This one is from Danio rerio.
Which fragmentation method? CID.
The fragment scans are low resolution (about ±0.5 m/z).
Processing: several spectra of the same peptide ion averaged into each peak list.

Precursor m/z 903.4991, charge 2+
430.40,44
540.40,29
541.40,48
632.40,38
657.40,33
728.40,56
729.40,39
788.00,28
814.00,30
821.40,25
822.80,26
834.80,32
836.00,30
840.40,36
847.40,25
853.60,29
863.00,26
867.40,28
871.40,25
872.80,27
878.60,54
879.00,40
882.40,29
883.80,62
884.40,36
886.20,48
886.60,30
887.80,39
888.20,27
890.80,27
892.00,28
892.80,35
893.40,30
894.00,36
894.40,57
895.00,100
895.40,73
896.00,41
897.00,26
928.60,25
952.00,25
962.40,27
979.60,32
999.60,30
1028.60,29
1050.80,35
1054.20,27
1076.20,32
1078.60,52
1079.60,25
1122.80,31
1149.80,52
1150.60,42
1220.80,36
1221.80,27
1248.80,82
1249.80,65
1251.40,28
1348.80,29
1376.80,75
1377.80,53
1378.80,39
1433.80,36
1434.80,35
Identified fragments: y4 (430.40) | y6 (657.40) | y7 (728.40) | y9 (928.60) | y10 (999.60) | b7 (878.60) | b8 (979.60) | b9 (1078.60) | b10 (1149.80) | b11 (1248.80) | b12 (1376.80) | b13 (1433.80) | a12 (1348.80) | precursor-H2O²⁺ (894.40) | b9 13C (1079.60) | b11 13C (1249.80) | b12 13C (1377.80) | b13 13C (1434.80)
Peptide call: RVIQYFATVAVQGPEK (99%)
Molecular formula: C83H132N22O23; Calculated monoisotopic mass: 1804.9836 Da; Bond coverage: 8 of 15